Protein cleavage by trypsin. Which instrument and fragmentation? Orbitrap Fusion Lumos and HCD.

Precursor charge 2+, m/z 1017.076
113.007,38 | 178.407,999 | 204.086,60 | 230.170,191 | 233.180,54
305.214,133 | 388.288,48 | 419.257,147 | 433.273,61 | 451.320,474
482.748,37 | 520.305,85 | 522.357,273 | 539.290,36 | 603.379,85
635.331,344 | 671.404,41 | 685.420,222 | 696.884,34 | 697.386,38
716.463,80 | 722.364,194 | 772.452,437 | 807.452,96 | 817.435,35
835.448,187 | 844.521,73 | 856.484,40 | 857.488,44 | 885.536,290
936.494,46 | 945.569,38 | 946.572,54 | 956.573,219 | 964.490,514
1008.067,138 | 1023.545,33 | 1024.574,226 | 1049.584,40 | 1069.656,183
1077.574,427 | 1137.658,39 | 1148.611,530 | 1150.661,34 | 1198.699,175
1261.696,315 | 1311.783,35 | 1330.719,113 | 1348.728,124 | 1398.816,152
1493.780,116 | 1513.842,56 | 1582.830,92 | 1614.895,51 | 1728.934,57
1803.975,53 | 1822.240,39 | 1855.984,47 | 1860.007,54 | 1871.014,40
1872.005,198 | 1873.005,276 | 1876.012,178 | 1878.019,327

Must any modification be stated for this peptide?
Yes; a TMTpro tag on the N-terminus and a TMTpro tag on K13.

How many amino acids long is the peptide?
13 residues.

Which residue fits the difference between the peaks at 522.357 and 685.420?
The match is tyrosine (Y): gap 163.063, residue mass 163.063.

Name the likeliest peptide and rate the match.
1. [TMTpro]-NTDSIELALSYAK[TMTpro] (near certain, 99%)

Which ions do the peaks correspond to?
whole tag 305.214; b1+ 419.257; y1+ 451.320; b2+ 520.305; y2+ 522.357; b3+ 635.331; y3+ 685.420; b4+ 722.364; y4+ 772.452; a5+ 807.452; b5-H2O+ 817.435; b5+ 835.448; y5+ 885.536; a6+ 936.494; y6+ 956.573; b6+ 964.490; p-H2O++ 1008.067; a7+ 1049.584; y7+ 1069.656; b7+ 1077.574; b8+ 1148.611; y8+ 1198.699; b9+ 1261.696; y9+ 1311.783; b10-H2O+ 1330.719; b10+ 1348.728; y10+ 1398.816; b11-H2O+ 1493.780; y11+ 1513.842; b12+ 1582.830; y12+ 1614.895

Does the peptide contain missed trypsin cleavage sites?
No missed cleavages.

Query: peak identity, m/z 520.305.
Peak at m/z 520.305, assigned b2+: the first 2 residues (NT), charge 1+.